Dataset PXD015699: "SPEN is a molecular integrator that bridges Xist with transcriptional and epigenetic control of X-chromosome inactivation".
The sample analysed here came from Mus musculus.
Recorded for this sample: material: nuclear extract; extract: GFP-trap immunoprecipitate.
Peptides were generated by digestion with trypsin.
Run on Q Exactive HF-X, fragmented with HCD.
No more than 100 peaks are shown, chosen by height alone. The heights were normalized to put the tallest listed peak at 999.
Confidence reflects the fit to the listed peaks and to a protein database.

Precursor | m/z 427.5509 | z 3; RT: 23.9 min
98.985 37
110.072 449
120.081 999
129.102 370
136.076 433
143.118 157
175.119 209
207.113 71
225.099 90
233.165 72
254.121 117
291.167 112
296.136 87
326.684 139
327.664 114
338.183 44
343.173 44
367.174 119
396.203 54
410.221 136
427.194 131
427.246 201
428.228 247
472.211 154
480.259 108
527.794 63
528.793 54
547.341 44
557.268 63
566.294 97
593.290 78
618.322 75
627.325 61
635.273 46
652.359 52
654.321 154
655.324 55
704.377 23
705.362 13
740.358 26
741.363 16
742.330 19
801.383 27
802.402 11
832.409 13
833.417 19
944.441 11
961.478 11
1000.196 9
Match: ASHALFPEHSGK
Reliability: 0.99
Modified residues: none
Formula: C57H85N17O17
Calculated monoisotopic mass: 1279.6309 Da
Explained intensity: 49%
Bond coverage: 6 of 11
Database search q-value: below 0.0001
From protein: Apoptotic chromatin condensation inducer in the nucleus (Acin1, Q9JIX8)
Organism: Mus musculus
Precursor neutral mass: 1279.631 Da
Order taken from the database: A1-H3, E8-H9, S10-K12
Marked peaks: Imm-H = 110.072 | Imm-F = 120.081 | y1-H2O = 129.102 | internal-SH = 225.099 | y3 = 291.167 | b3 = 296.136 | y6++ = 327.664 | b4 = 367.174 | b5 = 480.259 | y5 = 557.268 | b6 = 627.325 | y6 = 654.321 | y6 M+1 = 655.324 | y7 = 801.383